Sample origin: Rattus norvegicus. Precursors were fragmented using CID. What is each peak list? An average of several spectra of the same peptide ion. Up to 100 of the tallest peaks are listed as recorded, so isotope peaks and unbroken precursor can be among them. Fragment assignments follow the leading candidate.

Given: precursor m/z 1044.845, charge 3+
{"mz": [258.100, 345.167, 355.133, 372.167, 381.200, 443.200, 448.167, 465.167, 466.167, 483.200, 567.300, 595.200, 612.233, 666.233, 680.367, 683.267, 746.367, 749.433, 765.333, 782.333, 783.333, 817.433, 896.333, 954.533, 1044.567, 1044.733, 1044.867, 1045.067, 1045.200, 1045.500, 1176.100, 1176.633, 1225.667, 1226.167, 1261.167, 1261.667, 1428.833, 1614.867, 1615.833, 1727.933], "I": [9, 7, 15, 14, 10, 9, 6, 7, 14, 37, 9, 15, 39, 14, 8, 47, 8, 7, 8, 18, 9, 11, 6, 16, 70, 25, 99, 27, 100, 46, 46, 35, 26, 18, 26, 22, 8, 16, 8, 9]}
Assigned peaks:
381.200  y_3
567.300  y_4
680.367  y_5
817.433  y_6
954.533  y_7
1428.833  y_11
1614.867  y_13
1727.933  y_14
1176.100  y_20²⁺
1225.667  y_21²⁺
1261.167  y_22²⁺
355.133  b_3
483.200  b_4
612.233  b_5
683.267  b_6
782.333  b_7
465.167  b_4-H2O
466.167  b_4-NH3
595.200  b_5-NH3
666.233  b_6-NH3
765.333  b_7-NH3
1044.867  p³⁺
443.200  internal NQEA
783.333  b_7 iso1
1045.200  p³⁺ iso1
1226.167  y_21²⁺ iso1
1261.667  y_22²⁺ iso1
Possible sequences:
1. Q(pyro)ENQEAVGGFFSQIGELYVVHHLWAYK, good, 90%
Modified residues: cyclisation to pyroglutamate on Q1
Elemental formula: C147H206N36O41
Matched intensity: 71%